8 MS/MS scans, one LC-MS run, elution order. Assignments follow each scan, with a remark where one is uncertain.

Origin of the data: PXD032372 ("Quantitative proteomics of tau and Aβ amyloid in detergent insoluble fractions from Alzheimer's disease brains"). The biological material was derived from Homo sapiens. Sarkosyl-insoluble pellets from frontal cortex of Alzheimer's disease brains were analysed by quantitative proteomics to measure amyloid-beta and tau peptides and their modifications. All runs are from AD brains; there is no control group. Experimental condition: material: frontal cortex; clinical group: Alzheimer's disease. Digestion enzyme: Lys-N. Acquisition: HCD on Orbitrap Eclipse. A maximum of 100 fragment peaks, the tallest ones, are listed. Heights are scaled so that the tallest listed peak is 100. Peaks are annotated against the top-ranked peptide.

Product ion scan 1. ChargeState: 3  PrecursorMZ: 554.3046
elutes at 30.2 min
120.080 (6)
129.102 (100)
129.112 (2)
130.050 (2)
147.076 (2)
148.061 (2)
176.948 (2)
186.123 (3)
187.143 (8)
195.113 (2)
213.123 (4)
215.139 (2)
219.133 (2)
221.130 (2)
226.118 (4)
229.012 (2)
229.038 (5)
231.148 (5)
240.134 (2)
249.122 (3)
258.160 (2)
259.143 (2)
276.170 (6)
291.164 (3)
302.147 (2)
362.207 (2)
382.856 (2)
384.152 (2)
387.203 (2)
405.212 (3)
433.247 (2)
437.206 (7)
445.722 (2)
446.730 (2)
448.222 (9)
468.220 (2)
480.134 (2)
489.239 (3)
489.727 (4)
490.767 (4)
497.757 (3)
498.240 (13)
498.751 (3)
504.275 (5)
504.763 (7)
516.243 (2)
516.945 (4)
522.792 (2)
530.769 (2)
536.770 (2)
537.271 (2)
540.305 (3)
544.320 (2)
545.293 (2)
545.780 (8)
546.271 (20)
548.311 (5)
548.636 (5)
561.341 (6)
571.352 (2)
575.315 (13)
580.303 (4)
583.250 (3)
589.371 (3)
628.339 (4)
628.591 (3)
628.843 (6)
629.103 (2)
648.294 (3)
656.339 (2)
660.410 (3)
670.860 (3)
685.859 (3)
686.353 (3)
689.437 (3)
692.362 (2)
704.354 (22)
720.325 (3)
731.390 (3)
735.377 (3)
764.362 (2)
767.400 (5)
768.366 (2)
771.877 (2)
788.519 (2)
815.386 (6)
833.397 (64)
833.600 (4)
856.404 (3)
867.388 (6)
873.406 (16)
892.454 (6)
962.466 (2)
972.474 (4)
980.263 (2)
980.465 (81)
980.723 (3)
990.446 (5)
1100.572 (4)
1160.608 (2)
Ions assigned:
y3 +GKS 291.16
y4 +N 405.21
y6 +N[+0.9840]Q 648.29
y8 +PQ 873.41
y8²⁺ 437.21
y9 +V 972.47
y10 +K 1100.57
y13²⁺ +TFI 731.39
b5 561.34
b6 +K 689.44
b11²⁺ 628.84
y4-H2O 387.20
y5-NH3 516.24
b5-NH3 544.32
precursor-H2O³⁺ 548.31
precursor-NH3³⁺ 548.64
immonium F 120.08
Possible sequences:
1) KATFIKVPQN[+0.9840]QNGKS - 0.60
2) KATFIKVPQNQ[+0.9840]NGKS - 0.20
3) KATFIKVPQNQN[+0.9840]GKS - 0.10
The fragments leave the site open.
Source protein: Nucleolin (NCL, P19338)

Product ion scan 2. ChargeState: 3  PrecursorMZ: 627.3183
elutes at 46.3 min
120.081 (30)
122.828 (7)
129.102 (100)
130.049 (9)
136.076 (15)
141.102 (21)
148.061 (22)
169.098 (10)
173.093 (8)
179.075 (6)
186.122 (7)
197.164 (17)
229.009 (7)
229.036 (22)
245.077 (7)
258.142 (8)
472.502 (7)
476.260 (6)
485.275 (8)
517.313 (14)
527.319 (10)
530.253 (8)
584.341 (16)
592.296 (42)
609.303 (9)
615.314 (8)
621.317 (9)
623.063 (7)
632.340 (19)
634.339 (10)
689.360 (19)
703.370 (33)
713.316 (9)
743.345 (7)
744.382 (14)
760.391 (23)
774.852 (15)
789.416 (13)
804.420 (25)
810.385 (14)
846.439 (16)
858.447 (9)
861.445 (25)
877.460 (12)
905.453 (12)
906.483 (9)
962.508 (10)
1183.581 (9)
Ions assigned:
y4 517.31
y5 +D 632.34
y6 +A 703.37
y7 +T 804.42
y8 +T 905.45
y12²⁺ 713.32
b1 +[+57.0215]-K 186.12
b5 584.34
b7 +FD 846.44
y5-NH3 615.31
b2-H2O²⁺ 141.10
b9-NH3²⁺ 530.25
precursor-H2O³⁺ 621.32
immonium F 120.08
Possible sequences:
1) [+57.0215]-KLGVEFDETTADDRKV - 0.45
2) KLGVEFDE[+57.0215]TTADDRKV - 0.10
3) KLGVEFD[+57.0215]ETTADDRKV - 0.10
4) K[+57.0215]LGVEFDETTADDRKV - 0.10
The fragments leave the site open.

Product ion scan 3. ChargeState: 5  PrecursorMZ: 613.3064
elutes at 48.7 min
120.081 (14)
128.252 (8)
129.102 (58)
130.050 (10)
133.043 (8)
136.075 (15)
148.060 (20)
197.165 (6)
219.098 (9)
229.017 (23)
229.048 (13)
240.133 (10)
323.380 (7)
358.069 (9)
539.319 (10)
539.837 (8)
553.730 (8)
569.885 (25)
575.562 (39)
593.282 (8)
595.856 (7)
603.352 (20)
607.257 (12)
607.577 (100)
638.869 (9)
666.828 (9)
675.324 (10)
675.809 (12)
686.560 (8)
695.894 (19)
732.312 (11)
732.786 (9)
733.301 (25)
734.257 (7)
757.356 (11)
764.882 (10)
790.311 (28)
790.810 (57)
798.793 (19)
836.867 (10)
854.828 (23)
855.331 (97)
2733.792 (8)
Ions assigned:
y1 +E 148.06
y2 +A 219.10
y11²⁺ 675.32
y13²⁺ +C[+57.0215]Y 836.87
b9²⁺ 539.32
b10²⁺ +Q 603.35
b11²⁺ +A 638.87
b12²⁺ +N 695.89
y1-H2O 130.05
immonium C(cam) 133.04
immonium Y 136.08
Possible sequences:
1) KLTGIKH[+57.0215]ELQANC[+57.0215]YEEVKDRC[+57.0215]TLAE - 0.20
2) KLTGIK[+57.0215]HELQANC[+57.0215]YEEVKDRC[+57.0215]TLAE - 0.10
3) KLTGIKHE[+57.0215]LQANC[+57.0215]YEEVKDRC[+57.0215]TLAE - 0.05
The fragments leave the site open.

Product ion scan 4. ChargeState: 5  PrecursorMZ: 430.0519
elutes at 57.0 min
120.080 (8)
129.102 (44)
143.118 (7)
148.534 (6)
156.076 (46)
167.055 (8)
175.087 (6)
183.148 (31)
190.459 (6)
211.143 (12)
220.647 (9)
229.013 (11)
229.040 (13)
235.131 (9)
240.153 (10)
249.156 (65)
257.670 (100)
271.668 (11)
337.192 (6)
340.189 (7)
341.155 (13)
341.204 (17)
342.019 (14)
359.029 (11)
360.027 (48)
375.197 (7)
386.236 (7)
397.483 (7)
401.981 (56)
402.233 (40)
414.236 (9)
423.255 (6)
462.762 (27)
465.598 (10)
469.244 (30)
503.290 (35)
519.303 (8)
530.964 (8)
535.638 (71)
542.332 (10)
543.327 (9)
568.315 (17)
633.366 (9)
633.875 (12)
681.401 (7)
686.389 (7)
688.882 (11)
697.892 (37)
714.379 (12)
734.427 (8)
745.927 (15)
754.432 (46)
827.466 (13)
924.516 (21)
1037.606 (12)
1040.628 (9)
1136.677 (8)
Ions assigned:
y1 +H 156.08
y3 +GQ 341.16
y4 +K 469.24
y4²⁺ 235.13
y5 +V 568.32
y6 +L 681.40
y6²⁺ 341.20
y11²⁺ 633.37
y12²⁺ +E 697.89
y12³⁺ 465.60
y13²⁺ +L 754.43
y13³⁺ 503.29
y14³⁺ +P 535.64
b2²⁺ +KK 129.10
b5 +N[+0.9840]GI 542.33
b5²⁺ 271.67
y12-H2O²⁺ 688.88
y13-NH3²⁺ 745.93
int. KN[+0.9840]GI 414.24
Possible sequences:
1) KKN[+0.9840]GIPLELRTVDLVKGQH - 0.90
Mods: deamidation on N3 | Error: -1.8 ppm | Stretches of unproven order: N3-I5, L9-D13, G17-Q18

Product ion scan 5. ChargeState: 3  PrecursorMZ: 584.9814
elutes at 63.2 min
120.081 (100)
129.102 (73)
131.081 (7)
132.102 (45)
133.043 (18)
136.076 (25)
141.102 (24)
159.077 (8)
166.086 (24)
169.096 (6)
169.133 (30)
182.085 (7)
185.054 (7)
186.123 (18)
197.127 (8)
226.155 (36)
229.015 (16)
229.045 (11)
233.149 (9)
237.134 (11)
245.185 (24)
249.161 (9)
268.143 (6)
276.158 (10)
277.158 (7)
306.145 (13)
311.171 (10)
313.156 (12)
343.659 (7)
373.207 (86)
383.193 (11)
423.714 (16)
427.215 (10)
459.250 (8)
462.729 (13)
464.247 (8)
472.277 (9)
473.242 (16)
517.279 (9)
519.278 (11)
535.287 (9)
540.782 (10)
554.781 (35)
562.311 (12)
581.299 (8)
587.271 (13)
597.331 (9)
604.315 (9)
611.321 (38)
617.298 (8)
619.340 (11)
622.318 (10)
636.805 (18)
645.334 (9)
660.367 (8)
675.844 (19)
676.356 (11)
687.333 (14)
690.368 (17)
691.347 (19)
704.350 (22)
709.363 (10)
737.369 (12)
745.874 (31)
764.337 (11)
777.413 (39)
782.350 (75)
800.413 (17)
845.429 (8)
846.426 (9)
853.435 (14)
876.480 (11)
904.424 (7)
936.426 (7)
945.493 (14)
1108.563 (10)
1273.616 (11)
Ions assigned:
y1 +L 132.10
y2 +L 245.19
y13²⁺ 777.41
b6 709.36
b7 +H 846.43
b7²⁺ 423.71
b8 +V 945.49
b8²⁺ 473.24
b9 +Y 1108.56
b9²⁺ 554.78
b10²⁺ +L 611.32
b11²⁺ +E 675.84
b12²⁺ +G 704.35
b6-H2O 691.35
b8-H2O²⁺ 464.25
b13-H2O²⁺ 745.87
immonium Y 136.08
Possible sequences:
1) KALSDH[+57.0215]HVYLEGTLL - 0.35
2) [+57.0215]-KALSDHHVYLEGTLL - 0.15
3) KALSD[+57.0215]HHVYLEGTLL - 0.15
4) K[+57.0215]ALSDHHVYLEGTLL - 0.05
The fragments leave the site open.

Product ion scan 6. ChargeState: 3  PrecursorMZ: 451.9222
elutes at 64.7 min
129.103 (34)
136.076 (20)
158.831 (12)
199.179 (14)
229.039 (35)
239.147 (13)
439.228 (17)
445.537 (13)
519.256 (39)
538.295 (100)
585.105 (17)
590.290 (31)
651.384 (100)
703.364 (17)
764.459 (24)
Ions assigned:
y3 +RYT 439.23
y4 +V 538.30
y5 +L 651.38
y6 +L 764.46
b4 519.26
b5 +A 590.29
b6 +L 703.36
immonium Y 136.08
Possible sequences:
1) KFQN[+0.9840]ALLVRYT - 0.80
2) KFQ[+0.9840]NALLVRYT - 0.20
The fragments leave the site open.
Source protein: Albumin (ALB, P02768)

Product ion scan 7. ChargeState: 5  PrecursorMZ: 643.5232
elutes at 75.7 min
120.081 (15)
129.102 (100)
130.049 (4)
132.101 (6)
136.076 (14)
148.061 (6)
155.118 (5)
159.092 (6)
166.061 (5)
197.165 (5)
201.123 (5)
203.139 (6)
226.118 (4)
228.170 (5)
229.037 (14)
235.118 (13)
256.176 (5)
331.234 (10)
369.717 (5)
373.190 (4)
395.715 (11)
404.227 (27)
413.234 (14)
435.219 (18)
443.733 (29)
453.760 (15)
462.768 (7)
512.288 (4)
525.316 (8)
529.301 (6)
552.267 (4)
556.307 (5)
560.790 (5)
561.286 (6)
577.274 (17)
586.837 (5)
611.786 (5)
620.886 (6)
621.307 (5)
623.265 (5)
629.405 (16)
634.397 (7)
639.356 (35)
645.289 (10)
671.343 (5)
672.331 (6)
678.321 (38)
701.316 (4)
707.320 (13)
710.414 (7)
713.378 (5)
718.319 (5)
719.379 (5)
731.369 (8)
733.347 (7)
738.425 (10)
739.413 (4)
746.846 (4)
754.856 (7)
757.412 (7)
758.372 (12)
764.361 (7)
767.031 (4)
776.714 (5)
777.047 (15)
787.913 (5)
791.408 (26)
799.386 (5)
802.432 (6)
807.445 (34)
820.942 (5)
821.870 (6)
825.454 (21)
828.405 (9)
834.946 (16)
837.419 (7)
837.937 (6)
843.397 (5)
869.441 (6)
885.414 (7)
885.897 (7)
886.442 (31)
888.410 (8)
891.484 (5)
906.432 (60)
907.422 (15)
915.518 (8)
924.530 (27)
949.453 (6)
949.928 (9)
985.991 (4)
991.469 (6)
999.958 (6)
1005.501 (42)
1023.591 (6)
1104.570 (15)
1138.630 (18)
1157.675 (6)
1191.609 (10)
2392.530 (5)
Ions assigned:
y1 +I 132.10
y2 +A 203.14
y3 +K 331.23
y7 802.43
y8 +L 915.52
y19³⁺ 776.71
y25³⁺ 991.47
b5 529.30
b8²⁺ +KND 443.73
b10²⁺ +PH 560.79
b13²⁺ +LC[+57.0215]D 754.86
b14²⁺ +F 828.41
b16²⁺ +IE 949.45
b19³⁺ +THY 767.03
b8-NH3 869.44
b8-NH3²⁺ 435.22
b10-NH3²⁺ 552.27
immonium F 120.08
immonium Y 136.08
y19³⁺ 13C 777.05
Possible sequences:
1) KLATDKNDPHLC[+57.0215]DFIETHYLN[+0.9840]EQVKAI - 0.65
2) KLATDKNDPHLC[+57.0215]DFIETHYLNEQ[+0.9840]VKAI - 0.20
The fragments leave the site open.
Source protein: Ferritin heavy chain (FTH1, P02794)

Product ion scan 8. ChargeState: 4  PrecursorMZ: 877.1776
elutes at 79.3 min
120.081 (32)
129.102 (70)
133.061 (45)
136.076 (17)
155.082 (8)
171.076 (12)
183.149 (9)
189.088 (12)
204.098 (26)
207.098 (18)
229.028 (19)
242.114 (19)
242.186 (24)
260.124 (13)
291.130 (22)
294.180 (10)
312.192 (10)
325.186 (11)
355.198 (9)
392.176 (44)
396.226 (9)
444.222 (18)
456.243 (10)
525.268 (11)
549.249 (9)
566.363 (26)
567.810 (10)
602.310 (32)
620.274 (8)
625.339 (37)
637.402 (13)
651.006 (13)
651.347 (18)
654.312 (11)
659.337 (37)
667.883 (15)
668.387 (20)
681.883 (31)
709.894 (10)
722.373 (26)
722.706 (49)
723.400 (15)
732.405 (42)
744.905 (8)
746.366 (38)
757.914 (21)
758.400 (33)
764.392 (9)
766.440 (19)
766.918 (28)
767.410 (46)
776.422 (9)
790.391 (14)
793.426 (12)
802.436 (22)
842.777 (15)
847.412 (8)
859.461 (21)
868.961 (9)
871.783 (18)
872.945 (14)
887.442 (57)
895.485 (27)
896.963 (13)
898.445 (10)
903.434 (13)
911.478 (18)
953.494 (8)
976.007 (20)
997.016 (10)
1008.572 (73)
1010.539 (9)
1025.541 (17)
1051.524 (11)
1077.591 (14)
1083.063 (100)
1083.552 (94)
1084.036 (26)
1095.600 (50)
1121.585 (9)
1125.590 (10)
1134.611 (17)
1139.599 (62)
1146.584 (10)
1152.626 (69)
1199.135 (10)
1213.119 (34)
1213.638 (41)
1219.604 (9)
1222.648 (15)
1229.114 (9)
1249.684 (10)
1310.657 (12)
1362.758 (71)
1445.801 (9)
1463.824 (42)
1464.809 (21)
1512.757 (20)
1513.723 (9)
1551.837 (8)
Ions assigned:
y4 549.25
y5 +A 620.27
y7 +GI 790.39
b7 887.44
b7²⁺ 444.22
b14²⁺ 847.41
b15²⁺ +V 896.96
b16²⁺ +L 953.49
b17²⁺ +S 997.02
b21-NH3²⁺ 1146.58
b22-H2O²⁺ 1219.60
immonium Y 136.08
Possible sequences:
1) KC[+57.0215]DVDIRKDLYAN[+0.9840]TVLSGGTTM[+15.9949]YPGIADRMQ - 0.75